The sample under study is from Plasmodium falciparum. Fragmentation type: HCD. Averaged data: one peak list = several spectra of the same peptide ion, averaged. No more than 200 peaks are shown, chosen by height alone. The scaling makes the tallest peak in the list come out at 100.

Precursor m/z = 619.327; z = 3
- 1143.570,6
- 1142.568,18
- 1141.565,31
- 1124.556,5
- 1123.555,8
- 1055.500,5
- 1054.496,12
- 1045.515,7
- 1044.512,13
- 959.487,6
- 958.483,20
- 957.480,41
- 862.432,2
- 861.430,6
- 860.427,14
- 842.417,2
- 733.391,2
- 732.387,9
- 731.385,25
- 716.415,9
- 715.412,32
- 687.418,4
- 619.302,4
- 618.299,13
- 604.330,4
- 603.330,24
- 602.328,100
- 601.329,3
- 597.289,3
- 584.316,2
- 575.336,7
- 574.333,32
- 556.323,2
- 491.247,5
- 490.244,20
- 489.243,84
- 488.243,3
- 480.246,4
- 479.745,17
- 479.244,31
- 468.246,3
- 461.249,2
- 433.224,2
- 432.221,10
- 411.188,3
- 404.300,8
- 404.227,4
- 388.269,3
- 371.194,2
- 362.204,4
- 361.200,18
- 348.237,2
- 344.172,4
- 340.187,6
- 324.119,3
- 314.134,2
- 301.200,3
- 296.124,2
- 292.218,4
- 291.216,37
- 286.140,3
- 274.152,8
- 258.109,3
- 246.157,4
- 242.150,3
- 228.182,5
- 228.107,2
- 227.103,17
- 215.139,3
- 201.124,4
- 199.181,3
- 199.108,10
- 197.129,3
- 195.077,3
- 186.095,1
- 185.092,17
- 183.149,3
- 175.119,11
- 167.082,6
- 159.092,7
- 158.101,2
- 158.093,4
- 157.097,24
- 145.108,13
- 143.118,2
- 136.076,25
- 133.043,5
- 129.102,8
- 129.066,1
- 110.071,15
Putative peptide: [iTRAQ4plex]-ESAGLIPSPELQEWR [0.99]
Formula: C80[13C]3H130N21[15N]O26; Theoretical neutral mass: 1854.9598 Da; Explained intensity: 81%; Backbone bonds with an ion: 11 of 14
Identified fragments: 602.328 -> b5, 489.243 -> b4, 957.480 -> y7, 715.412 -> b6, 574.333 -> a5, 479.244 -> y7++, 1141.565 -> y9, 731.385 -> y5, 603.330 -> b5 isotope, 157.097 -> PS-CO internal, 958.483 -> y7 isotope, 490.244 -> b4 isotope, 1142.568 -> y9 isotope, 361.200 -> y2, 227.103 -> PE internal, 185.092 -> PS internal, 479.745 -> y7++ isotope, 860.427 -> y6, 145.108 -> whole tag, 1044.512 -> y8, 175.119 -> y1, 199.108 -> PE-CO internal, 432.221 -> b3, 716.415 -> b6 isotope, 732.387 -> y5 isotope, 1123.555 -> y9-H2O, 274.152 -> b1, 575.336 -> a5 isotope, 159.092 -> immonium W, 1045.515 -> y8 isotope, 861.430 -> y6 isotope, 340.187 -> PEL internal, 1143.570 -> y9 2nd isotope, 959.487 -> y7 2nd isotope, 167.082 -> PS-H2O internal, 1124.556 -> y9-H2O isotope, 491.247 -> b4 2nd isotope, 362.204 -> y2 isotope, 246.157 -> a1, 404.227 -> a3, 344.172 -> y2-NH3, 158.093 -> y1-NH3, 604.330 -> b5 2nd isotope, 480.246 -> y7++ 2nd isotope, 687.418 -> a6, 242.150 -> LQ internal, 468.246 -> PELQ internal, 597.289 -> PELQE internal, 411.188 -> PSPE internal, 258.109 -> QE internal, 314.134 -> SPE internal, 842.417 -> y6-H2O, 733.391 -> y5 2nd isotope, 371.194 -> ELQ internal, 433.224 -> b3 isotope, 228.107 -> PE internal isotope, 862.432 -> y6 2nd isotope, 584.316 -> b5-H2O, 158.101 -> PS-CO internal isotope, 461.249 -> a4, 296.124 -> SPE-H2O internal, 186.095 -> PS internal isotope, 129.066 -> AG internal